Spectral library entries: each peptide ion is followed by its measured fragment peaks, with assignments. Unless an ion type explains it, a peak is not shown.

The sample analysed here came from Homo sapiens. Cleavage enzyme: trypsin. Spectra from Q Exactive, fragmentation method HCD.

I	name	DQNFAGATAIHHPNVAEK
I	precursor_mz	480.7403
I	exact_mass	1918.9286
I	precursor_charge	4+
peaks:
mz 212.103 | int 27 | annotation internal-PN
mz 226.082 | int 14 | annotation b2-18
mz 227.066 | int 17 | annotation b2-17
mz 234.123 | int 36 | annotation internal-NF-28
mz 244.092 | int 45 | annotation b2
mz 251.151 | int 13 | annotation internal-IH
mz 258.144 | int 19 | annotation y2-18
mz 262.118 | int 13 | annotation internal-NF
mz 275.125 | int 26 | annotation internal-HH
mz 276.156 | int 10 | annotation y2
mz 301.151 | int 10 | annotation internal-AGAT
mz 311.172 | int 14 | annotation internal-PNV
mz 322.186 | int 12 | annotation internal-AIH
mz 329.182 | int 12 | annotation y6^2
mz 341.108 | int 10 | annotation b3-17
mz 347.192 | int 23 | annotation y3
mz 358.136 | int 22 | annotation b3
mz 397.712 | int 14 | annotation y7^2
mz 446.260 | int 9 | annotation y4
mz 466.239 | int 22 | annotation y8^2
mz 505.203 | int 13 | annotation b4
mz 511.249 | int 9 | annotation internal-PNVAE
mz 558.303 | int 11 | annotation y10^2
mz 560.299 | int 23 | annotation y5
mz 608.824 | int 11 | annotation y11^2
mz 657.356 | int 100 | annotation y6
mz 672.853 | int 14 | annotation y13^2
mz 776.403 | int 16 | annotation y7-18
mz 794.417 | int 38 | annotation y7
mz 931.474 | int 19 | annotation y8
How sure: almost certain